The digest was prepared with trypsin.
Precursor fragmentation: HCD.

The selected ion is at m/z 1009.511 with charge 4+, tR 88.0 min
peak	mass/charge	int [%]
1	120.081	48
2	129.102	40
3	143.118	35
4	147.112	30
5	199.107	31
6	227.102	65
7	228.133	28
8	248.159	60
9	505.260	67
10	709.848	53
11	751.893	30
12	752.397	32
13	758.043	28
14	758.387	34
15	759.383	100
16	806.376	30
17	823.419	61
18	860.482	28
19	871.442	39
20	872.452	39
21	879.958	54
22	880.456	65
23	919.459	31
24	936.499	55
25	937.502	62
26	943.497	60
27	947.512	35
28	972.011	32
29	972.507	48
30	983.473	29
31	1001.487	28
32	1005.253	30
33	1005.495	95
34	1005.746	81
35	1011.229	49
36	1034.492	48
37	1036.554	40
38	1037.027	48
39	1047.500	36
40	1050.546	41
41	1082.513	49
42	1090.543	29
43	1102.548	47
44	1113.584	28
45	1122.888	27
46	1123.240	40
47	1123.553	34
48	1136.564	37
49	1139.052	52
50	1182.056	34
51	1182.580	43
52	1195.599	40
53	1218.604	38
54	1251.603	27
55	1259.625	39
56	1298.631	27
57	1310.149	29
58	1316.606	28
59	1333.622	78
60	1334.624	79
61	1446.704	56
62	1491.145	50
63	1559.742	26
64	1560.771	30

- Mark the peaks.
  147.112,y(1)
248.159,y(2)
505.260,y(5)
860.482,y(8)
1218.604,y(11)
1333.622,y(12)
1446.704,y(13)
1082.513,y(19)(2+)
1139.052,y(20)(2+)
1195.599,y(21)(2+)
1259.625,y(22)(2+)
1122.888,y(29)(3+)
227.102,b(2)
806.376,b(7)
919.459,b(8)
1034.492,b(9)
709.848,b(12)(2+)
759.383,b(13)(2+)
823.419,b(14)(2+)
879.958,b(15)(2+)
936.499,b(16)(2+)
972.011,b(17)(2+)
129.102,y(1)-18
1316.606,y(12)-17
871.442,b(15)-17(2+)
199.107,a(2)
1005.253,p-17(4+)
228.133,internal IN
880.456,b(15)(2+)+i
972.507,b(17)(2+)+i
1005.495,p-17(4+)+i
1005.746,p-17(4+)+2i
1334.624,y(12)+i

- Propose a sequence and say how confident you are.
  {"PEINTNHLDKQQVQLLAEMC[Carbamidomethyl]ILIDENDNKIGAETK": 0.99}

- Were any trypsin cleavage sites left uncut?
  2 missed, following K10 and K29.